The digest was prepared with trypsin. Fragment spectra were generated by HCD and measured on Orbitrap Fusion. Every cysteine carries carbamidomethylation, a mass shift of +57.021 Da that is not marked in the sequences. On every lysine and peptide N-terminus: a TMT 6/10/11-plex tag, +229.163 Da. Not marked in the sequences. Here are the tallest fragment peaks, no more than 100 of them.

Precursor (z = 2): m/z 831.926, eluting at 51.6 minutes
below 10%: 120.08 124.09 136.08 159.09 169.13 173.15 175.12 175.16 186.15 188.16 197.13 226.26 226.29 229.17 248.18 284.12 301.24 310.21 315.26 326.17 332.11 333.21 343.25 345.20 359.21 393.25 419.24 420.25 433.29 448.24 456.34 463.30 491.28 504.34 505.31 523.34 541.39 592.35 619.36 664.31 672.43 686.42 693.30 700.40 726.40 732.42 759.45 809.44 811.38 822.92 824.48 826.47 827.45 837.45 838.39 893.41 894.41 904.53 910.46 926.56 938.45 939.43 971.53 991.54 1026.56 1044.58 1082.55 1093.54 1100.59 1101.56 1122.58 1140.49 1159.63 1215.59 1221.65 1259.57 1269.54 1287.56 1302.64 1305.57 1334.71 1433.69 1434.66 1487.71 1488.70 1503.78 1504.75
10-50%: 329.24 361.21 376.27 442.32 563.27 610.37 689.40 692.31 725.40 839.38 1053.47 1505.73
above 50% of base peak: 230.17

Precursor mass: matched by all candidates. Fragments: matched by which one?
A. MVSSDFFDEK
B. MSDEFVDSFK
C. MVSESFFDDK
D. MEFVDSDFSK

B
The matched b and y ions number 5 for A, 18 for B, 5 for C and 9 for D.

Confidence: 99%
Peak identities:
376.27  y1
523.34  y2
610.37  y3
725.40  y4
824.48  y5
971.53  y6
1100.59  y7
1215.59  y8
1302.64  y9
361.21  b1
448.24  b2
563.27  b3
692.31  b4
839.38  b5
938.45  b6
1053.47  b7
1140.49  b8
1287.56  b9
333.21  a1
420.25  a2
664.31  a4
811.38  a5
822.92  precursor-H2O²⁺
332.11  int. SDE
120.08  imm. F
230.17  whole tag